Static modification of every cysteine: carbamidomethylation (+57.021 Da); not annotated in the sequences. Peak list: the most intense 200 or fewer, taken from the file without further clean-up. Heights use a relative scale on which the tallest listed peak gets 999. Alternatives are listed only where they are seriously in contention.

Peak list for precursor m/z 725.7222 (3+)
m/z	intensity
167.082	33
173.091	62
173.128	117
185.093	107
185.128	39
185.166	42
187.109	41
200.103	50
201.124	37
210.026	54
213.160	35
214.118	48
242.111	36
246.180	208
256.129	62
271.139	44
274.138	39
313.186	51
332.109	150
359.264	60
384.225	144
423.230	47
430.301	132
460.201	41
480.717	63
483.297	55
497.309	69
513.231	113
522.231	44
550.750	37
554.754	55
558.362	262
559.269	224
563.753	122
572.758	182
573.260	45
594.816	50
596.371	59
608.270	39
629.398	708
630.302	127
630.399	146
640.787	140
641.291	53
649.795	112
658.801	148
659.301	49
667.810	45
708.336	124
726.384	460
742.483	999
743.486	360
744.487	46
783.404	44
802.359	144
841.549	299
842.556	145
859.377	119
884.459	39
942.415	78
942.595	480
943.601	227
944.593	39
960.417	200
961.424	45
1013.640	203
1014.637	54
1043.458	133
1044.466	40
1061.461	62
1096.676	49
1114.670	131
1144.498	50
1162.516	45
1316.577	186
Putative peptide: KTDDVAGDGTTTATVLAQALVK (confidence 0.99)
Molecular formula: C92H159N25O35; Cleavages seen: 17 of 21; Measured neutral mass: 2174.145 Da; Residues the ladder does not order: K1-D3, G7-D8, V21-K22
Peak assignments:
742.483 → y7
629.398 → y6
942.595 → y9
743.486 → y7 iso1
841.549 → y8
558.362 → y5
943.601 → y9 iso1
559.269 → b5
246.180 → y2
1013.640 → y10
960.417 → b10
1316.577 → b14-H2O
572.758 → b12-H2O++
332.109 → int(TDD)
658.801 → b14-H2O++
630.399 → y6 iso1
842.556 → y8 iso1
384.225 → int(LAQA)
802.359 → b8
1043.458 → b11-H2O
430.301 → y4
1114.670 → y11
630.302 → b6
708.336 → b15-H2O++
859.377 → b9
173.128 → int(TV-CO)
942.415 → b10-H2O
480.717 → b10++
1061.461 → b11
256.129 → int(TTA-H2O)
173.091 → b3++
359.264 → y3
1014.637 → y10 iso1
313.186 → int(LAQ)
1144.498 → b12-H2O
200.103 → int(AQ)
659.301 → b14-H2O++ iso1
1096.676 → y11-H2O
744.487 → y7 iso2
1162.516 → b12
961.424 → b10 iso1
667.810 → b14++
573.260 → b12-H2O++ iso1
271.139 → b5-H2O++
522.231 → b11-H2O++
185.166 → int(VL-CO)
460.201 → b4
1044.466 → b11-H2O iso1
274.138 → int(TTA)
185.128 → int(LA)
608.270 → b13-H2O++
201.124 → int(TV)
213.160 → int(VL)

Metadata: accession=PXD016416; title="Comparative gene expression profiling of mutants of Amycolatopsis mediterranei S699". Sample: Amycolatopsis mediterranei S699. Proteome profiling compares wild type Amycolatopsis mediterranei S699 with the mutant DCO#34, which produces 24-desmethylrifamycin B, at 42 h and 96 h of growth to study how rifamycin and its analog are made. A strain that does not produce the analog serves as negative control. Recorded for this sample: material: cells. Digestion protease: trypsin. Mass spectrometer: Q Exactive.